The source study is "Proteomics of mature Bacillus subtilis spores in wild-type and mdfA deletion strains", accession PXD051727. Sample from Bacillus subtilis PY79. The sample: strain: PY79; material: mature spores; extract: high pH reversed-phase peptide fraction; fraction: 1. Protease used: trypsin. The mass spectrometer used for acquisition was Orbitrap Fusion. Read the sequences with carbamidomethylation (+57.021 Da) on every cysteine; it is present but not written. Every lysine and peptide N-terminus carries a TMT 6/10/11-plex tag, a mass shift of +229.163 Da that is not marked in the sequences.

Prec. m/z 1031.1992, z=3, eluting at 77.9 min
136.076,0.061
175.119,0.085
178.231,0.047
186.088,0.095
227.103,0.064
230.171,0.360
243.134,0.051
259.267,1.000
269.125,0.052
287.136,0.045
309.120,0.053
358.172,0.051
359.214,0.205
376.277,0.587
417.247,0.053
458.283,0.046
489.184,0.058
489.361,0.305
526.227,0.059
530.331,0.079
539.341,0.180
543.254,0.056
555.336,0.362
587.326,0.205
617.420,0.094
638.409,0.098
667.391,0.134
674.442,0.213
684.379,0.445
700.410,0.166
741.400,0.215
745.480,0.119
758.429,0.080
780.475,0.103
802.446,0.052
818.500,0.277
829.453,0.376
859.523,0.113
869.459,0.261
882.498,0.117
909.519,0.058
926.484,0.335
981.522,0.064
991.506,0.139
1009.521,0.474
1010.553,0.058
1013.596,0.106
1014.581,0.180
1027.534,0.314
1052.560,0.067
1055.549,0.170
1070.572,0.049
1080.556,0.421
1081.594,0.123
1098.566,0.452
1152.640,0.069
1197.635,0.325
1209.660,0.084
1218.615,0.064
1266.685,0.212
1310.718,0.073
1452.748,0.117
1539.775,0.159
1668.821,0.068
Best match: EPVEGQGTAVILESGEGGAATEIHLIER - probable, 90%
Modified residues: only the fixed ones
Molecular formula: C130[13C]4H220N35[15N]O47
Matched intensity: 52%
Backbone bonds with an ion: 23 of 27
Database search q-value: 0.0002
Protein match: Putative ring-cleaving dioxygenase MhqA (mhqA, O34689)
Residues: 184-211
Taxon: Bacillus subtilis
Neutral mass: 3090.576 Da
Order not fixed by the main ion series: P2-V3, G15-E16, A20-T21, I26-E27
Fragment assignments: 175.119 -> y1; 186.088 -> int GQ; 230.171 -> cleaved tag; 243.134 -> int LE; 287.136 -> y2-NH3; 358.172 -> int QGTA; 359.214 -> b1; 417.247 -> y3; 530.331 -> y4; 555.336 -> b3; 667.391 -> y5; 684.379 -> b4; 741.400 -> b5; 780.475 -> y6; 869.459 -> b6; 909.519 -> y7; 926.484 -> b7; 1009.521 -> b8-H2O; 1027.534 -> b8; 1070.572 -> a9; 1080.556 -> b9-H2O; 1081.594 -> y9; 1098.566 -> b9; 1152.640 -> y10; 1197.635 -> b10; 1209.660 -> y11; 1266.685 -> y12; 1310.718 -> b11; 1452.748 -> y14; 1539.775 -> y15; 1668.821 -> y16